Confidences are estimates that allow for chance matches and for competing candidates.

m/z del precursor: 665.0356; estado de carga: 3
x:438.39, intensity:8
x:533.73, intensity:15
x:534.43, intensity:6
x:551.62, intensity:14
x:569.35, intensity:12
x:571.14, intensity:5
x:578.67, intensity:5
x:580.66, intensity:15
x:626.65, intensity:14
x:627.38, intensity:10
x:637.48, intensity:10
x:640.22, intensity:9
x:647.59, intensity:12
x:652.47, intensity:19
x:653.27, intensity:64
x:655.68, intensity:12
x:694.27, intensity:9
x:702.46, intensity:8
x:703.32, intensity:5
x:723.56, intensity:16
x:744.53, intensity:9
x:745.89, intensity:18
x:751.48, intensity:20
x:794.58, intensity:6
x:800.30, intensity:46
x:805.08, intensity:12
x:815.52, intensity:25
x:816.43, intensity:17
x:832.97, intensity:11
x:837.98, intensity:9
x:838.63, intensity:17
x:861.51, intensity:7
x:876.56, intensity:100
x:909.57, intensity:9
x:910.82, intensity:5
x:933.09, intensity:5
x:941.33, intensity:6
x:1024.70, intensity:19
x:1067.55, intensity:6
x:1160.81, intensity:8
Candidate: QLSYNNIK(+8)DADATLALVK(+8), high
Mods: a heavy SILAC label on K8 and a heavy SILAC label on K18 | Chemical formula: C75[13C]12H145N19[15N]4O29 | Error: -0.6 ppm | Intensity explained: 56% | Cleavages seen: 13 of 17 | Source protein: Bifunctional purine biosynthesis protein PurH (purH, A6QFT1) | Protein positions: 227-244 | Protein's organism: Staphylococcus aureus | Observed mass: 1992.085 Da | Residues the ladder does not order: A15-K18
Peak assignments: [(438.39, "y4"), (551.62, "y5"), (569.35, "b10-H2O++"), (578.67, "b10++"), (637.48, "y12++"), (652.47, "y6"), (702.46, "b6-H2O"), (723.56, "y7"), (751.48, "y14++"), (805.08, "b15-H2O++"), (815.52, "b7-H2O"), (816.43, "b7-H2O M+1"), (832.97, "y15++"), (838.63, "y8"), (861.51, "b16-H2O++"), (876.56, "y16++"), (909.57, "y9"), (933.09, "y17++"), (1024.70, "y10"), (1067.55, "b9-NH3"), (1160.81, "y11")]

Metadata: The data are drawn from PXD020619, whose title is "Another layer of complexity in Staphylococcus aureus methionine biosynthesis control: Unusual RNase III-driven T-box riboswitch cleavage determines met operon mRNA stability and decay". The sample originates from Staphylococcus aureus subsp. aureus str. Newman. Cleavage enzyme: trypsin. The fragments were produced by CID. Fragment tolerance: 0.5 m/z.